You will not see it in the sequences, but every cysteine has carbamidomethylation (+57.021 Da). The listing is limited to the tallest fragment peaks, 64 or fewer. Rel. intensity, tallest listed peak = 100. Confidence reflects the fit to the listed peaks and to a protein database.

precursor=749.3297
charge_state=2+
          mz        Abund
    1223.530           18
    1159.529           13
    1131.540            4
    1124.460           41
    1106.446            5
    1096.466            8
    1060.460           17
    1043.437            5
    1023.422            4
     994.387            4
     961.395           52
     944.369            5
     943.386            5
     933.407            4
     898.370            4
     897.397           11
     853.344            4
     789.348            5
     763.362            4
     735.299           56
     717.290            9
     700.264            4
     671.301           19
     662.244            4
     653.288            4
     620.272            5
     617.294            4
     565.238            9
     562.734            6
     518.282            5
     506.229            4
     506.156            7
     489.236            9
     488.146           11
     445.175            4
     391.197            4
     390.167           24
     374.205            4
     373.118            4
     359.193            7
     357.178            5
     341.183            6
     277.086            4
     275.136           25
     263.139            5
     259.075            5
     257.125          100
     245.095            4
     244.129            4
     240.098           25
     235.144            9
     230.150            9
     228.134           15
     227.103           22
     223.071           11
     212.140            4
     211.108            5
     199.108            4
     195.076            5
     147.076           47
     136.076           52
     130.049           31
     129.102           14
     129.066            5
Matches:
1. TKEM(+15.99)NDPEYVQQ (confident)
Error: -0.3 ppm
Explained intensity: 82%
Bonds covered: 9 of 11
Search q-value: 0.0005
Observed mass: 1496.645 Da
Cleavage: one end was not made by the enzyme
Order taken from the database: T1-K2, P7-E8
Peak annotations: 129.066 [y1-H2O] | 130.049 [y1-NH3] | 136.076 [immonium Y] | 147.076 [y1] | 199.108 [int. PE-CO] | 212.140 [b2-H2O] | 227.103 [int. PE] | 228.134 [int. VQ] | 230.150 [b2] | 235.144 [int. YV-CO] | 257.125 [y2-H2O] | 259.075 [int. EM(+15.99)-H2O] | 263.139 [int. YV] | 275.136 [y2] | 277.086 [int. EM(+15.99)] | 341.183 [b3-H2O] | 357.178 [y3-NH3] | 359.193 [b3] | 374.205 [y3] | 390.167 [int. PEY] | 391.197 [int. YVQ] | 489.236 [int. PEYV] | 506.156 [int. EM(+15.99)ND] | 506.229 [b4] | 562.734 [b9++] | 617.294 [int. PEYVQ] | 620.272 [b5] | 671.301 [b6-CH4SO] | 717.290 [b6-H2O] | 735.299 [b6] | 763.362 [y6] | 897.397 [b8-CH4SO] | 943.386 [b8-H2O] | 944.369 [b8-NH3] | 961.395 [b8] | 1060.460 [b9-CH4SO] | 1096.466 [a9] | 1106.446 [b9-H2O] | 1124.460 [b9] | 1159.529 [b10-CH4SO] | 1223.530 [b10]

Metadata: The origin of the sample is Caenorhabditis elegans. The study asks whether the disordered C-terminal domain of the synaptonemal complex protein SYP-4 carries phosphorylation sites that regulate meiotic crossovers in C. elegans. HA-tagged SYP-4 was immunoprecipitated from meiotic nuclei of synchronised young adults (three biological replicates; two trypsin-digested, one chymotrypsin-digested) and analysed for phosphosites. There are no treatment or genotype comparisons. Sample conditions: strain: syp-4::ha(ie29); gfp::cosa-1(meIs8); genotype: HA-tagged SYP-4, GFP-tagged COSA-1; material: meiotic nuclei from germline; time: young adult (48 hours after L1); medium: peptone-enriched nematode growth medium with E. coli OP50; treatment: bait: anti-HA antibody (SYP-4::HA); extract: anti-HA immunoprecipitation, in-gel digestion. Enzyme used for proteolysis: chymotrypsin.